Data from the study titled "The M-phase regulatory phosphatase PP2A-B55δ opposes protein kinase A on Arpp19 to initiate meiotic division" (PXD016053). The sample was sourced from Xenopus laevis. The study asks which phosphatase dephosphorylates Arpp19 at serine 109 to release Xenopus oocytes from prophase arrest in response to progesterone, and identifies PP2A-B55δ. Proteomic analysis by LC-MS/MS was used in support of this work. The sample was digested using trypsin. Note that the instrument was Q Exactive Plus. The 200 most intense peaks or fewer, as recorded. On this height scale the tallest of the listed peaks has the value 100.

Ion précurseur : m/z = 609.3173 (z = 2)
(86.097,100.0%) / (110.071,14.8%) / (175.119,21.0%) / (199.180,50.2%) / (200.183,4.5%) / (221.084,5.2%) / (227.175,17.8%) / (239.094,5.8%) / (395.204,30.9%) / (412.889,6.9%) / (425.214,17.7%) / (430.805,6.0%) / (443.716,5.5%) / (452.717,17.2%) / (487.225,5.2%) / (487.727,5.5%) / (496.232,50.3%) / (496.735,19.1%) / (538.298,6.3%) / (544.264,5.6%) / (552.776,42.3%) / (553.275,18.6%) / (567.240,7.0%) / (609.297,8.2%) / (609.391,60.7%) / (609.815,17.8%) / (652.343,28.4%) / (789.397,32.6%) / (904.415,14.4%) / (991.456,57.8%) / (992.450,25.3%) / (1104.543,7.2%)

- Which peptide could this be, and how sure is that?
  ILSDHNISYR 99%

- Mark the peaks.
  m/z 86.097: immonium L/I
m/z 110.071: immonium H
m/z 175.119: y1
m/z 199.180: a2
m/z 200.183: a2 isotope
m/z 227.175: b2
m/z 395.204: y6^2+
m/z 425.214: y3
m/z 443.716: y7-18^2+
m/z 452.717: y7^2+
m/z 487.225: y8-18^2+
m/z 487.727: y8-18^2+ isotope
m/z 496.232: y8^2+
m/z 496.735: y8^2+ isotope
m/z 538.298: y4
m/z 544.264: y9-17^2+
m/z 552.776: y9^2+
m/z 553.275: y9^2+ isotope
m/z 652.343: y5
m/z 789.397: y6
m/z 991.456: y8
m/z 1104.543: y9

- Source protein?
  Optineurin (optn, Q5M7B7), residues 172 to 181; number of other genes with the same peptide: 2.

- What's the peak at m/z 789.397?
  The signal at m/z 789.397 corresponds to y6, namely the last 6 residues (HNISYR), charge 1+.

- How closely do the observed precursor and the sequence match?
  With a calculated m/z of 609.3173, the error comes to 0.0 ppm.